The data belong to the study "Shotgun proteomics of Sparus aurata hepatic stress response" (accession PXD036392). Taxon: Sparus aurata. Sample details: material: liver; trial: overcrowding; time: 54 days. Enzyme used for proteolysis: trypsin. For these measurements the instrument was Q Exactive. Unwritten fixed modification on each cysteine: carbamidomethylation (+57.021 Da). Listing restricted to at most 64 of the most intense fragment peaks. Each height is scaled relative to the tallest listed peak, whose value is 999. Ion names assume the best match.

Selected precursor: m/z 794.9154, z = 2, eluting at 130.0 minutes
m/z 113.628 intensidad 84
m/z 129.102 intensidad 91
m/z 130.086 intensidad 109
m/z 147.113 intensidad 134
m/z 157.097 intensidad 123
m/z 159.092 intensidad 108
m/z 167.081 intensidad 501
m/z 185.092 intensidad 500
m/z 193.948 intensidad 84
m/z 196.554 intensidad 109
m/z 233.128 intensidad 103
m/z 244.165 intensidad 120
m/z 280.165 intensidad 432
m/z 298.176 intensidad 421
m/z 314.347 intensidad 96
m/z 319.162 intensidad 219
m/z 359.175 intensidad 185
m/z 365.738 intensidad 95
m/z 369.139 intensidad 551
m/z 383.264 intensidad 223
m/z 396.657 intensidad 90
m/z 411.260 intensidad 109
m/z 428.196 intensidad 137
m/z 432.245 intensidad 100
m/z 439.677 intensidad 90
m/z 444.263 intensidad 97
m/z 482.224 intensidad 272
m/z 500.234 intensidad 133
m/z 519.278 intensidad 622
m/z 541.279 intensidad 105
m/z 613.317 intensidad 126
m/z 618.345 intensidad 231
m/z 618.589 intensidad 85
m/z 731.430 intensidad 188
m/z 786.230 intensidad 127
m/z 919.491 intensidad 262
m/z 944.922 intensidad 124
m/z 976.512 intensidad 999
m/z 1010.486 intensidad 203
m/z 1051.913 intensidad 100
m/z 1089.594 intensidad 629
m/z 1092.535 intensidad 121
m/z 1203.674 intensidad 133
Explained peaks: {"129.102": "y(1)-H2O+", "130.086": "y(1)-NH3+", "147.113": "y(1)+", "157.097": "int PS-CO", "167.081": "int PS-H2O", "185.092": "int PS", "280.165": "int PSI-H2O", "298.176": "int PSI", "319.162": "y(3)+", "359.175": "int LGGM", "369.139": "b(4)-H2O+", "411.260": "int PSIL", "432.245": "y(4)+", "482.224": "b(5)-H2O+", "500.234": "b(5)+", "519.278": "y(5)+", "613.317": "b(6)+", "618.345": "y(6)+", "731.430": "y(7)+", "919.491": "y(9)+", "976.512": "y(10)+", "1089.594": "y(11)+"}
Sequence: SDPSILGGMIVSIGDK - 99%
Molecular formula: C68H117N17O24S
Precursor neutral mass: 1587.816 Da